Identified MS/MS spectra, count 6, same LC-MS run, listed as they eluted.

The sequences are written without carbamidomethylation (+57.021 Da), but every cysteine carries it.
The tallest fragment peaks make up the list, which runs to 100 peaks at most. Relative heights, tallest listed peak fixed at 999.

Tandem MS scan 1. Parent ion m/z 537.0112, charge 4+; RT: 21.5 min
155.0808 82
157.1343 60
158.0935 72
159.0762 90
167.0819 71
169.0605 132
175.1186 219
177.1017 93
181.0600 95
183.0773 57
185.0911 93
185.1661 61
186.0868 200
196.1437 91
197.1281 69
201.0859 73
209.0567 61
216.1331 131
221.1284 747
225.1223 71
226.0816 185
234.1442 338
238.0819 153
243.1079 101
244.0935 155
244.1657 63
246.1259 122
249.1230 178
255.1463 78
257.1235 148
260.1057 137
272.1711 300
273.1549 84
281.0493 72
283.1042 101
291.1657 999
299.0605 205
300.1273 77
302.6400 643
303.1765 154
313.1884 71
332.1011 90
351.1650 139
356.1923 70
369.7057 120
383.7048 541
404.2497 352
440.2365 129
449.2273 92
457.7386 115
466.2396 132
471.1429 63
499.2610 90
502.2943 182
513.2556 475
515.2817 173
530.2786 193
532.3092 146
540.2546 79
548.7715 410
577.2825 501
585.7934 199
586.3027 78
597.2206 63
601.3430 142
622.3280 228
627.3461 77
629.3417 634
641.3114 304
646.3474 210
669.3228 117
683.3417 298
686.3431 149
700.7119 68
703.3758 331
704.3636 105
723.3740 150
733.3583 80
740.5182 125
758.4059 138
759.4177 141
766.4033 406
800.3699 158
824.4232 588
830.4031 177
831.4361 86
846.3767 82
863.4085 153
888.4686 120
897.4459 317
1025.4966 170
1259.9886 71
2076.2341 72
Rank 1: MRELVHMQAGQCGNQIGSK with an M+1 precursor, very high, 99%
Chemical formula: C86H146N30O28S3
Share of listed intensity explained: 48%
Protein match: Tubulin beta-3 chain (TUB-3, Q9NFZ5)
Protein's organism: Echinococcus multilocularis
Residues the ladder does not order: M1-L4, S18-K19
Fragment annotation: 158.09 = int. GQ-28; 186.09 = int. GQ; 216.13 = y2-18; 234.14 = y2; 243.11 = int. NQ; 257.12 = b4-17^2; 260.11 = int. MQ; 273.15 = y3-18; 291.17 = y3; 300.13 = int. GNQ; 332.10 = int. CGN; 356.19 = int. NQI; 383.70 = b6^2; 404.25 = y4; 449.23 = b7^2; 513.26 = b8^2; 515.28 = y5-17; 530.28 = b4; 532.31 = y5; 540.25 = b9-17^2; 548.77 = b9^2; 577.28 = b10^2; 629.34 = b5; 641.31 = b11^2; 646.35 = y6; 686.34 = y7-17; 703.38 = y7; 766.40 = b6; 846.38 = y8-17; 863.41 = y8; 897.45 = b7; 1025.50 = b8

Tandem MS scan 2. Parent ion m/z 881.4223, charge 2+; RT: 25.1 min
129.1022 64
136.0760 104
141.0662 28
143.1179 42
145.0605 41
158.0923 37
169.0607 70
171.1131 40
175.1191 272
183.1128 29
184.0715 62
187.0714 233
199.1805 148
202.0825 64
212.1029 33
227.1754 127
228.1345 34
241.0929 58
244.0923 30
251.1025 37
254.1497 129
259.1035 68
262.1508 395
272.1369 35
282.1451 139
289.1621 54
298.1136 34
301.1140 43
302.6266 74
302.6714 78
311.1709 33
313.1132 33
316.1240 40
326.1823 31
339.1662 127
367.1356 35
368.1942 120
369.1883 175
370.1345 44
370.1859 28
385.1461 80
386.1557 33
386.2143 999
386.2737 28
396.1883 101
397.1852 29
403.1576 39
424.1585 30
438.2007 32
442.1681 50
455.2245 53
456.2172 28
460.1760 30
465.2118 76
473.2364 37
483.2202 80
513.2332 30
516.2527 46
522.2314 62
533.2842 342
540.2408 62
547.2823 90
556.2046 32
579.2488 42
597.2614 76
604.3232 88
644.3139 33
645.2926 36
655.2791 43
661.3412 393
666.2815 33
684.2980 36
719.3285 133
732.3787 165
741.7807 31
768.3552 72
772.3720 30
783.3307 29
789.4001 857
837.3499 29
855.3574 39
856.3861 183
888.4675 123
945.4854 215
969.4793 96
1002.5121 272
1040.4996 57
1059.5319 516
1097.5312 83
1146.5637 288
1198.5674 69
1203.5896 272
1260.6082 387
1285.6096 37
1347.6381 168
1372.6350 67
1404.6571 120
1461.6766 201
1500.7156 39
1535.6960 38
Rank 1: EGIGGSGGSGGGVGAGAFPNR with an M+1 precursor, very high, 99%
Chemical formula: C72H113N25O27
Share of listed intensity explained: 67%
Protein match: Phosphatidylinositol-4,5-bisphosphate 4-phosphatase (EmuJ_000284000, A0A068XZ18)
Protein's organism: Echinococcus multilocularis
Residues the ladder does not order: E1-G2
Fragment annotation: 143.12 = int. GI-28; 145.06 = int. GS; 158.09 = y1-17; 169.06 = b2-18; 171.11 = int. GI; 175.12 = y1; 184.07 = int. GGS-18; 187.07 = b2; 202.08 = int. GGS; 212.10 = int. PN; 228.13 = int. GIG; 259.10 = int. GGSG; 272.14 = y2-17; 282.15 = b3-18; 289.16 = y2; 339.17 = b4-18; 369.19 = y3-17; 386.21 = y3; 396.19 = b5-18; 483.22 = b6-18; 516.25 = y4-17; 533.28 = y4; 540.24 = b7-18; 597.26 = b8-18; 604.32 = y5; 644.31 = y6-17; 661.34 = y6; 684.30 = b9-18; 732.38 = y7; 772.37 = y8-17; 789.40 = y8; 855.36 = b12-18; 888.47 = y9; 945.49 = y10; 1002.51 = y11; 1059.53 = y12; 1146.56 = y13; 1203.59 = y14; 1260.61 = y15; 1347.64 = y16; 1404.66 = y17; 1461.68 = y18

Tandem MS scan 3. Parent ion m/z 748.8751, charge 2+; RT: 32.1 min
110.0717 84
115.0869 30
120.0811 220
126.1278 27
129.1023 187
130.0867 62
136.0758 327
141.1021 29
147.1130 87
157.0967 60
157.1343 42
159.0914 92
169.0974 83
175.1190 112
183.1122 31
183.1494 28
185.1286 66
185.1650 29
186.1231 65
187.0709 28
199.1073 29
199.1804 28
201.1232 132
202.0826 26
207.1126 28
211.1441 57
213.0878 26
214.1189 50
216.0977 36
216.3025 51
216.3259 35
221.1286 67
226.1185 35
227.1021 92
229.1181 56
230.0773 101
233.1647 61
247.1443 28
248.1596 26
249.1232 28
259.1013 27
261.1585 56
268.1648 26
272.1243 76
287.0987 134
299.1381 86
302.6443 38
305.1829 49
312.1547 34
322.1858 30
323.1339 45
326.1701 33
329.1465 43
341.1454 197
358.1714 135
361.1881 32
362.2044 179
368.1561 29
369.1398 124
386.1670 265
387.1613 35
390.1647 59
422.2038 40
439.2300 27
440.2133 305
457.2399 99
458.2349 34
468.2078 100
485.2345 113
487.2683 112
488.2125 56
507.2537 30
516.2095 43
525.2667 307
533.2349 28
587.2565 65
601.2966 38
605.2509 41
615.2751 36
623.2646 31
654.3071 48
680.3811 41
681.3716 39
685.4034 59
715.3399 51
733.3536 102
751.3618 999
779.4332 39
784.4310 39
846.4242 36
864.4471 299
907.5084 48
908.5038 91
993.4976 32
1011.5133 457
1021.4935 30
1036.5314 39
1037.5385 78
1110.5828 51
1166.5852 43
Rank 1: VGDNVFLPEYGGTK with an M+1 precursor, very high, 99%
Chemical formula: C68H102N16O22
Share of listed intensity explained: 63%
Protein match: 10 kDa heat shock protein, mitochondrial (EmuJ_000320800, A0A068XVC8)
Protein's organism: Echinococcus multilocularis
Residues the ladder does not order: V1-G2
Fragment annotation: 120.08 = imm. F; 129.10 = a2; 130.09 = y1-17; 136.08 = imm. Y; 147.11 = y1; 157.10 = b2; 183.15 = int. LP-28; 186.12 = int. NV-28; 199.11 = int. PE-28; 202.08 = int. DN-28; 211.14 = int. LP; 214.12 = int. NV; 216.10 = int. GGT; 227.10 = int. PE; 230.08 = int. DN; 233.16 = int. FL-28; 247.14 = int. VF; 248.16 = y2; 261.16 = int. FL; 272.12 = b3; 287.10 = int. GDN; 305.18 = y3; 329.15 = int. DNV; 358.17 = a4; 361.19 = int. NVF; 362.20 = y4; 368.16 = b4-18; 369.14 = b4-17; 386.17 = b4; 390.16 = int. PEY; 457.24 = a5; 468.21 = b5-17; 485.23 = b5; 507.25 = y5-18; 525.27 = y5; 615.28 = b6-17; 654.31 = y6; 733.35 = y7-18; 751.36 = y7; 864.45 = y8; 993.50 = y9-18; 1011.51 = y9; 1110.58 = y10

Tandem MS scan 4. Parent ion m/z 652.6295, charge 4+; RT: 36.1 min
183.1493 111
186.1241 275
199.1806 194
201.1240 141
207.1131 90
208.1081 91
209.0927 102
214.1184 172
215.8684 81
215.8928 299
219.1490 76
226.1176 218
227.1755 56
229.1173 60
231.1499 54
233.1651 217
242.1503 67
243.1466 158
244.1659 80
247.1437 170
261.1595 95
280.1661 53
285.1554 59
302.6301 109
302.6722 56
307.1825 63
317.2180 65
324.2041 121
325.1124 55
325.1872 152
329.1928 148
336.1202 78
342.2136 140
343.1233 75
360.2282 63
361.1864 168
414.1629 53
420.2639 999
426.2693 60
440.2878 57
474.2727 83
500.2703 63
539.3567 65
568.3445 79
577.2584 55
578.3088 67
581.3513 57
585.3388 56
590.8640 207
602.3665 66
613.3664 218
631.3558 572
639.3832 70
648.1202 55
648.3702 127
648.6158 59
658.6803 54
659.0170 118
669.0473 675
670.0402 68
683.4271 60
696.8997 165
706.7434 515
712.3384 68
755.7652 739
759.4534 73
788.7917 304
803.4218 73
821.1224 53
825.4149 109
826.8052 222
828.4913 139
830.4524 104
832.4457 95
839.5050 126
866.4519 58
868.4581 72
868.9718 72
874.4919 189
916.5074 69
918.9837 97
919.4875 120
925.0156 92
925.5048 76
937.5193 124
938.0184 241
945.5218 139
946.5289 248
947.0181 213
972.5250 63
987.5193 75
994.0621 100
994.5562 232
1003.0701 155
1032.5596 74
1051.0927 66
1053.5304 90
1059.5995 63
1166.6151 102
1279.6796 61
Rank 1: KNVFIIGATNRPDIIDGAILRPGR with an M+1 precursor, high, 90%
Chemical formula: C116H196N36O32
Share of listed intensity explained: 63%
Protein match: vesicle-fusing ATPase (EmuJ_000471600, A0A068XZ47)
Protein's organism: Echinococcus multilocularis
Residues the ladder does not order: G7-R11, I14-D16, G17-R21, P22-R24
Fragment annotation: 186.12 = int. NV-28; 199.18 = int. II-28; 201.12 = int. DI-28; 214.12 = int. NV; 219.15 = int. VF-28; 226.12 = b2-17; 227.18 = int. II; 229.12 = int. DI; 233.17 = int. FI-28; 242.15 = int. IGA; 243.15 = b2; 247.14 = int. VF; 261.16 = int. FI; 324.20 = b3-18; 325.19 = b3-17; 329.19 = y3; 342.21 = b3; 360.23 = int. VFI; 361.19 = int. NVF; 420.26 = y8^2; 474.27 = int. NVFI; 581.35 = y5-17; 585.34 = b5-17; 590.86 = y11^2; 602.37 = b5; 631.36 = y18^3; 648.12 = prec-17^4; 648.37 = y12^2; 669.05 = y19^3; 696.90 = y13^2; 706.74 = y20^3; 755.77 = y21^3; 788.79 = y22^3; 826.81 = y23^3; 937.52 = y9-17; 938.02 = y18-17^2; 946.53 = y18^2; 994.06 = y19-18^2; 994.56 = y19-17^2; 1003.07 = y19^2; 1051.09 = y20-17^2; 1059.60 = y20^2

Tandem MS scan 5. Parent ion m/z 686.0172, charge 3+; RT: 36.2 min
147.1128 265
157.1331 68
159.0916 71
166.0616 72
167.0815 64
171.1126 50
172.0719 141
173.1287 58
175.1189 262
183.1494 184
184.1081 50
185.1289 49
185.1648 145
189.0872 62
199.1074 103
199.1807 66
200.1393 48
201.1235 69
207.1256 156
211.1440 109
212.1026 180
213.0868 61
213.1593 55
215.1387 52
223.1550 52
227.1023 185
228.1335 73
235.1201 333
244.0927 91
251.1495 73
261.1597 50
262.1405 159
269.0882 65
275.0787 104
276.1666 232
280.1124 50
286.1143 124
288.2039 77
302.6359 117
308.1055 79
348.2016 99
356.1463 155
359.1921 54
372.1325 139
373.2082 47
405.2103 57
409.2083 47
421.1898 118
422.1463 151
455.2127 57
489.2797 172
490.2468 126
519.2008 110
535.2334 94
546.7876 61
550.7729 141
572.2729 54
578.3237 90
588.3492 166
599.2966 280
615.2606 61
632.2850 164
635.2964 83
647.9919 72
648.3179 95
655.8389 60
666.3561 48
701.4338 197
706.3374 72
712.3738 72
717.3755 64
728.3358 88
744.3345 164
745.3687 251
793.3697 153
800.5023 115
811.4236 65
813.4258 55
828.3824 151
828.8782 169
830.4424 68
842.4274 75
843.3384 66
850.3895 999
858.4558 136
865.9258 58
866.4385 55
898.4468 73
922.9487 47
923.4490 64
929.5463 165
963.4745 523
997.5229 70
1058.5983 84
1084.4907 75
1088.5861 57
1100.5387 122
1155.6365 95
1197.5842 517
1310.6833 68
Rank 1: LPNCFILPHIGSATEETR with an M+1 precursor, very high, 99%
Chemical formula: C90H143N25O28S
Share of listed intensity explained: 47%
Protein match: Glyoxylate reductase/hydroxypyruvate reductase (EmuJ_000332000, A0A068XTE4)
Protein's organism: Echinococcus multilocularis
Residues the ladder does not order: C4-F5, T14-E15
Fragment annotation: 175.12 = y1; 183.15 = a2; 211.14 = b2; 276.17 = y2; 348.20 = int. LPH; 372.13 = int. PNC; 405.21 = y3; 421.19 = int. CFI; 422.15 = int. NCF; 519.20 = int. PNCF; 535.23 = int. NCFI; 546.79 = b9^2; 550.77 = y10^2; 599.30 = y11^2; 615.26 = b5-17; 632.29 = b5; 635.30 = y5; 647.99 = y17^3; 655.84 = y12^2; 666.36 = b12-18^2; 706.34 = y6; 712.37 = y13^2; 717.38 = a6; 728.34 = b6-17; 745.37 = b6; 793.37 = y7; 850.39 = y8; 858.46 = b7; 865.93 = y15^2; 922.95 = y16^2; 923.45 = y16^2 M+1; 963.47 = y9; 1100.54 = y10; 1197.58 = y11; 1310.68 = y12

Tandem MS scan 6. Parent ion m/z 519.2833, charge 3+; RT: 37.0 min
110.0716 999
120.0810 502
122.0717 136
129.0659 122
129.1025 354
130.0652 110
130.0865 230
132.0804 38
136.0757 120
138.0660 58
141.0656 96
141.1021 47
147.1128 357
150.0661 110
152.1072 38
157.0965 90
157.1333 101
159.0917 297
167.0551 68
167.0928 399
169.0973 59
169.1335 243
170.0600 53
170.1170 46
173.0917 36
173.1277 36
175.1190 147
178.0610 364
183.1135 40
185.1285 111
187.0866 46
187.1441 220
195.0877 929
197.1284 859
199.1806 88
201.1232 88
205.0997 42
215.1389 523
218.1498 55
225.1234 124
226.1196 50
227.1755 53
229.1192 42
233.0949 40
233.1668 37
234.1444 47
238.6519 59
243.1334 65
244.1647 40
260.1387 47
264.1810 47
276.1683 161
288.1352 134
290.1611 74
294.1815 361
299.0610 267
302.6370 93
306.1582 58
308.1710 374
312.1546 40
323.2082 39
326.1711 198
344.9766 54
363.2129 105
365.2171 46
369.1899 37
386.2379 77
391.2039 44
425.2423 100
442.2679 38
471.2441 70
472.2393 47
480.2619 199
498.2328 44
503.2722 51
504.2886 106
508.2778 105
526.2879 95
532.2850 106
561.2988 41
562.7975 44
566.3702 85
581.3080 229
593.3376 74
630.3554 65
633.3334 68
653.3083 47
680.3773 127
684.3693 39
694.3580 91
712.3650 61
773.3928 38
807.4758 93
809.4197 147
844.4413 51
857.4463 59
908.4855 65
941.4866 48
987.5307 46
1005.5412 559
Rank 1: ELLGHPVEVTWFK with an M+1 precursor, very high, 99%
Chemical formula: C75H111N17O19
Share of listed intensity explained: 46%
Protein match: Dentin sialophosphoprotein (EmuJ_000750800, A0A068YCE1)
Protein's organism: Echinococcus multilocularis
Residues the ladder does not order: E1-L2, L3-H5
Fragment annotation: 110.07 = imm. H; 120.08 = imm. F; 129.10 = y1-18; 130.09 = y1-17; 147.11 = y1; 159.09 = imm. W; 215.14 = a2; 225.12 = b2-18; 243.13 = b2; 276.17 = y2-18; 294.18 = y2; 308.17 = int. LGH; 326.17 = int. PVE; 425.24 = int. PVEV; 480.26 = y3; 503.27 = y8^2; 526.29 = int. PVEVT; 532.29 = b5-18; 562.80 = y9-18^2; 581.31 = y4; 680.38 = y5; 712.37 = int. PVEVTW; 809.42 = y6; 857.45 = b8-18; 908.49 = y7; 987.53 = y8-18; 1005.54 = y8

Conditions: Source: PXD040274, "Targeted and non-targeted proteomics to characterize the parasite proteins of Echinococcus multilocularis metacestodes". The sample was taken from Echinococcus multilocularis. The sample: material: metacestode vesicle tissue; method: nanoLC C18, Q Exactive, data-dependent label-free. Enzyme: trypsin. Method used for fragmentation: HCD.